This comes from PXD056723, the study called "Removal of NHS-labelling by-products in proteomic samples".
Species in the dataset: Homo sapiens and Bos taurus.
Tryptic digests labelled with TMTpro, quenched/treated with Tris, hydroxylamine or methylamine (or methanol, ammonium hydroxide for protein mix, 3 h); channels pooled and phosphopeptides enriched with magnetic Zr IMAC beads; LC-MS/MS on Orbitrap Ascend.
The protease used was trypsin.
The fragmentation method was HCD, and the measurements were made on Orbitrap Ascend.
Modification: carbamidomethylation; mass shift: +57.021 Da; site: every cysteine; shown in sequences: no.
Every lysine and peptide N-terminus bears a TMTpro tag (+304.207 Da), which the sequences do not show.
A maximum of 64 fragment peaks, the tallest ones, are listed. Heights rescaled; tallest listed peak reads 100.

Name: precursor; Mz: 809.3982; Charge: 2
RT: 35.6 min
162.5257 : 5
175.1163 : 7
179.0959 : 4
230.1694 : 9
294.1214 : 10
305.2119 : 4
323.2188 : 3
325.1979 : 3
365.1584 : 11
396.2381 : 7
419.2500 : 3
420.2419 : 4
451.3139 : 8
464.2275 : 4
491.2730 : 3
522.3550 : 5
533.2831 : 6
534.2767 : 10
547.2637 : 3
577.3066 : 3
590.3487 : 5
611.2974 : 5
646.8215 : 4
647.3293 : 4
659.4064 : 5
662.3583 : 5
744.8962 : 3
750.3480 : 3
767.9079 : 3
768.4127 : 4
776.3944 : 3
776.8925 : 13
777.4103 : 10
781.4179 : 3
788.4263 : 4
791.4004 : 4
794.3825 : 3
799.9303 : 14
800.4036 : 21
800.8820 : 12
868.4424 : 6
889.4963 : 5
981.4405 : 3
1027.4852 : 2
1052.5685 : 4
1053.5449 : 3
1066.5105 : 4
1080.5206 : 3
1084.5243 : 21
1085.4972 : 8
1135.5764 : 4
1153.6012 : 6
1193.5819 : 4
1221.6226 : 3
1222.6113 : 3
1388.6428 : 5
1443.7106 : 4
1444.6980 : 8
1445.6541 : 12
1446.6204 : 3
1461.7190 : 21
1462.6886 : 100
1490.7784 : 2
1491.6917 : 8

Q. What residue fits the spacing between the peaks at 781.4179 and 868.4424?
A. Taking the difference yields 87.0245, in agreement with serine (S), residue mass 87.0320.

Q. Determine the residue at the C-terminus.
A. Arginine, R.

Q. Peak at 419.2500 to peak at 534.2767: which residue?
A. The match is aspartate (D): gap 115.0267, residue mass 115.0269.

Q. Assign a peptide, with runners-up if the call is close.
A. NDSESSGVLYSR
Chance of being right: 0.99

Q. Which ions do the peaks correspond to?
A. 175.12 (y1), 305.21 (intact tag), 419.25 (b1), 534.28 (b2), 750.35 (b4), 781.42 (y7), 800.40 (prec-H2O++), 800.88 (prec-NH3++), 868.44 (y8), 981.44 (b7), 1066.51 (y10-H2O), 1080.52 (b8), 1084.52 (y10), 1193.58 (b9), 1443.71 (b11)

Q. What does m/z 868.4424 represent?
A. At m/z 868.4424 the ion is y8, which denotes the last 8 residues (SSGVLYSR), charge 1+.